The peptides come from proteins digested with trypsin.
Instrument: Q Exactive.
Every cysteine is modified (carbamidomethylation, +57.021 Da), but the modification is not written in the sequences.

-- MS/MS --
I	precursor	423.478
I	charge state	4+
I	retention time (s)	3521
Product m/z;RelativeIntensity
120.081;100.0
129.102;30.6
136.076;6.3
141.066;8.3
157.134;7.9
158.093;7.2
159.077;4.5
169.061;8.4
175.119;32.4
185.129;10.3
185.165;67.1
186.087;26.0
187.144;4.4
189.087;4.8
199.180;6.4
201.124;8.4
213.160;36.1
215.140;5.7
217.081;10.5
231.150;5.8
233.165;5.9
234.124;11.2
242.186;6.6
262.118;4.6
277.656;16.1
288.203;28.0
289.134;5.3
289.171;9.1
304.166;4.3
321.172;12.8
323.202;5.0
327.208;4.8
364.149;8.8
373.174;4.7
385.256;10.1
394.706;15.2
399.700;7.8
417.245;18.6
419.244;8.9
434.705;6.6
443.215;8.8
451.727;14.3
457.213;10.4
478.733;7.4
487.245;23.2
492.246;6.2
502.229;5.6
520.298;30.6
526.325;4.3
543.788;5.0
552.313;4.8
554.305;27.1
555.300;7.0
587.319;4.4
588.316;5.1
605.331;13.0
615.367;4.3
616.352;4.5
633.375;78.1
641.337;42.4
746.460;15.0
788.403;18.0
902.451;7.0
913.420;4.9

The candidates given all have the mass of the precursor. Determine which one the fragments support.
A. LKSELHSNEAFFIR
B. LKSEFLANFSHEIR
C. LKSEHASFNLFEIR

Answer: B (LKSEFLANFSHEIR). Totals of matched b and y ions: 4 for A, 15 for B and 4 for C.

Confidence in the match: near certain
Ion assignments:
120.08  Imm-F
157.13  int. LA-CO
158.09  y1-NH3
175.12  y1
185.13  int. LA
186.09  int. AN
189.09  int. SE-CO
217.08  int. SE
234.12  int. NF-CO
242.19  b2
262.12  int. NF
277.66  y4++
288.20  y2
321.17  y5++
364.15  int. SEF
394.71  y6++
417.25  y3
443.22  y7-NH3++
451.73  y7++
478.73  y8-NH3++
487.25  y8++
492.25  int. KSEF
543.79  y9++
554.31  y4
587.32  b5-H2O
605.33  b5
641.34  y5
788.40  y6
902.45  y7